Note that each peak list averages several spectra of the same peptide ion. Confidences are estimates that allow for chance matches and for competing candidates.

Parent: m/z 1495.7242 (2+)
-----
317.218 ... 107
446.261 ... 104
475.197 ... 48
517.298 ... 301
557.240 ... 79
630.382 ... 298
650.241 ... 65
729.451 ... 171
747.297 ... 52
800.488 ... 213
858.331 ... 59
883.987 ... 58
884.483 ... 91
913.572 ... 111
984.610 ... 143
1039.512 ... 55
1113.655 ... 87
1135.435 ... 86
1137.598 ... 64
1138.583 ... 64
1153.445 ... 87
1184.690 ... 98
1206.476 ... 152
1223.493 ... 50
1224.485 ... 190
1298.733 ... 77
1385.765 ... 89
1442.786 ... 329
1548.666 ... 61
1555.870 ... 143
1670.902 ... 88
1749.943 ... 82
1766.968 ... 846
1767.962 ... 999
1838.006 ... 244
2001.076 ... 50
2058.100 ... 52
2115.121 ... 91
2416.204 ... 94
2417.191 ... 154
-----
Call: GMN[Deamidated]TAVGDEGGYAPNLGSNAEALAVIAEAVK, probability 99%
Mods: deamidation on N3
Elemental formula: C127H204N34O47S
Monoisotopic mass: 2989.4339 Da
Share of listed intensity explained: 93%
Organism: Escherichia coli
Labelled peaks: y3 317.218, y4 446.261, y5 517.298, b6-H2O 557.240, y6 630.382, y7 729.451, b8 747.297, y8 800.488, b9-H2O 858.331, y18 2+ 883.987, y18 2+ M+1 884.483, y9 913.572, y10 984.610, y11 1113.655, b12-H2O 1135.435, b12 1153.445, y12 1184.690, b13-H2O 1206.476, b13 1224.485, y13 1298.733, y14 1385.765, y15 1442.786, b16 1548.666, y16 1555.870, y18-NH3 1749.943, y18 1766.968, y18 M+1 1767.962, y19 1838.006, y20 2001.076, y21 2058.100, y22 2115.121, y25 2416.204, y25 M+1 2417.191

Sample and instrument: This one is from Escherichia coli. Note that fragmentation was by HCD.